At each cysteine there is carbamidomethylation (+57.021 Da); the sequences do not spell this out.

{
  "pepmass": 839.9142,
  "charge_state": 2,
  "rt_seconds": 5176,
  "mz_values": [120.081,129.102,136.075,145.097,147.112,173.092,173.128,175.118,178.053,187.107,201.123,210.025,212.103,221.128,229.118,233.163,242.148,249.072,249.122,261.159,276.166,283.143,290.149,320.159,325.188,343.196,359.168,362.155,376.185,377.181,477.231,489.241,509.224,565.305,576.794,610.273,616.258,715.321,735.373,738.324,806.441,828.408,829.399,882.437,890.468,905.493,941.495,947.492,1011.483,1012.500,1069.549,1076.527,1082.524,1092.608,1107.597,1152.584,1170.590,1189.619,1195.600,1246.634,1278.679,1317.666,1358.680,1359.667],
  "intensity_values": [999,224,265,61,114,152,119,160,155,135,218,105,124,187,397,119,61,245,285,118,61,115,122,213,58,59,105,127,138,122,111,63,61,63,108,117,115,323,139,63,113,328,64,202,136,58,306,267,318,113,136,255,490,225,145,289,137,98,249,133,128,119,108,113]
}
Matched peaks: 249.072 [y2], 362.155 [y3], 509.224 [y4], 610.273 [y5], 738.324 [y6], 616.258 [b5], 715.321 [b6], 828.408 [b7], 941.495 [b8], 1069.549 [b9], 1170.590 [b10], 1317.666 [b11], 1152.584 [b10-H2O], 576.794 [b10-H2O²⁺], 325.188 [LQT-H2O internal], 343.196 [LQT internal], 359.168 [QTF-H2O internal], 376.185 [FLD internal], 377.181 [QTF internal], 477.231 [TFLD internal], 120.081 [imm. F]
Interpretation: DKDQEVLLQTFLDD
Confidence: 99%
Elemental formula: C73H115N17O28; Precursor mass error: +2.4 ppm; Intensity explained: 37%; Bonds covered: 8 of 13; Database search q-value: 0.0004; Stretches of unproven order: D1-E5

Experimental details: Sample species: Homo sapiens. Experimental condition: material: depleted plasma; time: baseline; treatment: none (pre-treatment); clinical group: axial spondyloarthritis, responder. The peptides result from digestion with trypsin. Analysis was carried out on Q Exactive HF.